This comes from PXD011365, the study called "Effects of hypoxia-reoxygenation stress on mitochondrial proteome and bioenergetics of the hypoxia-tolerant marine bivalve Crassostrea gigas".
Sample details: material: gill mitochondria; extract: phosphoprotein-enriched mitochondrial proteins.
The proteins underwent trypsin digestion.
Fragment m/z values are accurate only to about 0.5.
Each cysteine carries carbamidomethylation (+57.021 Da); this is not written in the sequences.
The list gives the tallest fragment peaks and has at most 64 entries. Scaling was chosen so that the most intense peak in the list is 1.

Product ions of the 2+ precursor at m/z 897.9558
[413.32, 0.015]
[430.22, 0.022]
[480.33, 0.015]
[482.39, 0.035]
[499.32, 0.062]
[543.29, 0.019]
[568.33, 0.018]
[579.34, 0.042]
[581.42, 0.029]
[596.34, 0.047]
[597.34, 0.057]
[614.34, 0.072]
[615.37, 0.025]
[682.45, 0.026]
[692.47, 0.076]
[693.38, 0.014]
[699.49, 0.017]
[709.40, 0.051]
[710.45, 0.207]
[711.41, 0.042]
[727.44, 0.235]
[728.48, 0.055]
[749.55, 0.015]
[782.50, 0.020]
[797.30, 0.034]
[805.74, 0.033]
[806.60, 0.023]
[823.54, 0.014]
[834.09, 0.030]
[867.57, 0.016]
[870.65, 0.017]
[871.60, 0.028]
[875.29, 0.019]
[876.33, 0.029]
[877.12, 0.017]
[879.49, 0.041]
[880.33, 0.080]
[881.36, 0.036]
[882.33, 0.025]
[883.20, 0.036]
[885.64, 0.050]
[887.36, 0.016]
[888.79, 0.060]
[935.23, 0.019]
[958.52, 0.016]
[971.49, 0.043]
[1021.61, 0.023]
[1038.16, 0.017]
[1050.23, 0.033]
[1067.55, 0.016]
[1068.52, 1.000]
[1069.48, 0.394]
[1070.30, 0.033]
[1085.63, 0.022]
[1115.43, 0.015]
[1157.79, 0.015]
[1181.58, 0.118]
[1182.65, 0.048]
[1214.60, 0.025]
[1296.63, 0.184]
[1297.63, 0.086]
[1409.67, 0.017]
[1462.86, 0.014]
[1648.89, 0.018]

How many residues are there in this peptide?
Residue count: 15.

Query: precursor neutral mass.
M = (m/z − 1.00728) × 2 = 1793.897 Da.

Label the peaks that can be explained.
  480.33 y3 +FWK
  581.42 y4 +T
  710.45 y5 +E
  971.49 y7 +NF
  1068.52 y8 +P
  1181.58 y9 +I
  1296.63 y10 +D
  499.32 b5
  614.34 b6 +D
  727.44 b7 +I
  1085.63 b10 +PNF
  1214.60 b11 +E
  692.47 y5-H2O
  482.39 b5-NH3
  596.34 b6-H2O
  597.34 b6-NH3
  709.40 b7-H2O
  1067.55 b10-H2O
  615.37 b6 isotope
  711.41 y5 isotope
  728.48 b7 isotope
  1069.48 y8 isotope
  1182.65 y9 isotope

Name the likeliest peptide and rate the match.
ALSNLDIPNFETFWK (confidence 99%)

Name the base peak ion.
mz=1068.52; ion=y8; description=the last 8 residues (PNFETFWK), charge 1+

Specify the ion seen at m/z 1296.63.
Identity of m/z 1296.63: y10 - the last 10 residues (DIPNFETFWK), charge 1+.

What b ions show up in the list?
b5, b6, b7, b10 and b11.

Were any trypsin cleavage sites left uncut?
No.